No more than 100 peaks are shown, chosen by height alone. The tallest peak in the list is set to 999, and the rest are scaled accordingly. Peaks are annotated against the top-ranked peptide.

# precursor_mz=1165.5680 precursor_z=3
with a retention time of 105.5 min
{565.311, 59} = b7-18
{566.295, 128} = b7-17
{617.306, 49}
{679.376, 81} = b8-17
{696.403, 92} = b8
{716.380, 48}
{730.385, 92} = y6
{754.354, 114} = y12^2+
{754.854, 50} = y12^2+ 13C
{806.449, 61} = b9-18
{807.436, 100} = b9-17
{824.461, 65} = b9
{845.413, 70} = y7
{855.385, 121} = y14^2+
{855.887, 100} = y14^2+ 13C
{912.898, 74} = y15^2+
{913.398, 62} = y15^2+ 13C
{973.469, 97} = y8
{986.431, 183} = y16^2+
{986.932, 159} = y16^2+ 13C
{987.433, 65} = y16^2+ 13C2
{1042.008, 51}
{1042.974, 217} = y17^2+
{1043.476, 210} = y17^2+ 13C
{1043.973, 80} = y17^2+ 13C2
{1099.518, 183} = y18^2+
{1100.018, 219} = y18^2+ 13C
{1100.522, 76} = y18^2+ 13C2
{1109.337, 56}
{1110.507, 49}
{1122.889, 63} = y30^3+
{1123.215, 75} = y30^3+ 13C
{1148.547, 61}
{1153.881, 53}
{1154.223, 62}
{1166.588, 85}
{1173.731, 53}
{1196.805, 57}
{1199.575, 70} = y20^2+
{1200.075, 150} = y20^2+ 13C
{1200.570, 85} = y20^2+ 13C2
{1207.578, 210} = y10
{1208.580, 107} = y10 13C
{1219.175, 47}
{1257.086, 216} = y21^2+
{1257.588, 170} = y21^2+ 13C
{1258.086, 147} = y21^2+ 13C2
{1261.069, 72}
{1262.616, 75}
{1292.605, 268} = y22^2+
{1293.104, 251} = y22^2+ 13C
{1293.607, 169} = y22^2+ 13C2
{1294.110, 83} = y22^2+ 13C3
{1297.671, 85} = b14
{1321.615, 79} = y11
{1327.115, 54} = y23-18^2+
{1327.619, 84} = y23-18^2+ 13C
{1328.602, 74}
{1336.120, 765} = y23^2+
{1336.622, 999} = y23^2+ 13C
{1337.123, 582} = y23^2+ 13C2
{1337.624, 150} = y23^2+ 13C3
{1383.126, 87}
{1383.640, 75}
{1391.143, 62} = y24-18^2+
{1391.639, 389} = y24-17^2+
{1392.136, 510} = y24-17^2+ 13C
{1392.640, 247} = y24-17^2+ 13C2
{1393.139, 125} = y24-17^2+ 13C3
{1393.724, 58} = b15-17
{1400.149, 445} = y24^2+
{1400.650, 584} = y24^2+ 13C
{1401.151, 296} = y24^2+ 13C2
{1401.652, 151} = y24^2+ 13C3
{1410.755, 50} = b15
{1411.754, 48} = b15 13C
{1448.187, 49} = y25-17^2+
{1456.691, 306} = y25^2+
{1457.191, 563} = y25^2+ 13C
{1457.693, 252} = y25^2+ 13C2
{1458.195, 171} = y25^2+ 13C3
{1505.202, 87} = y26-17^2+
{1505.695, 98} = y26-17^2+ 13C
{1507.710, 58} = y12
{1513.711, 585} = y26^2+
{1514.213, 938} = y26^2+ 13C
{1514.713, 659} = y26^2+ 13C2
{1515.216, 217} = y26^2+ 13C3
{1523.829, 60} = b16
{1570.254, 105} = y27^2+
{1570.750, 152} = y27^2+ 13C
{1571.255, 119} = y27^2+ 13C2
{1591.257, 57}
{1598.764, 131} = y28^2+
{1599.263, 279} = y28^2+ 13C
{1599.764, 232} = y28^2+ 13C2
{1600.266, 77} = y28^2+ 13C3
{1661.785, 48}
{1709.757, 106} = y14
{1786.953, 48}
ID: AGGLGLNLQSADTVIIFDSDWNPHQDLQAQDR, probability 0.99
Modified residues: none | Molecular formula: C151H232N44O52 | Calculated mass: 3493.6862 Da | Share of listed intensity explained: 93% | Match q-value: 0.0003 | Species: Mus musculus | Neutral mass: 3493.682 Da | Residues the ladder does not order: A1-G2, G3-L4, T13-V14, S19-D20, P23-H24, L27-R32

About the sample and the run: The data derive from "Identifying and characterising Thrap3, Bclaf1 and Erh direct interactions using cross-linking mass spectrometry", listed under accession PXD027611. In terms of species, the sample is from Mus musculus. Sample conditions: strain: mouse embryonic stem cells; material: nuclear extract; treatment: DSSO cross-linking; extract: anti-ARID1A immunoprecipitation, high-pH reversed-phase fractionated. The proteins were cleaved with trypsin. Spectra were acquired by CID fragmentation; the instrument was Orbitrap Fusion Lumos.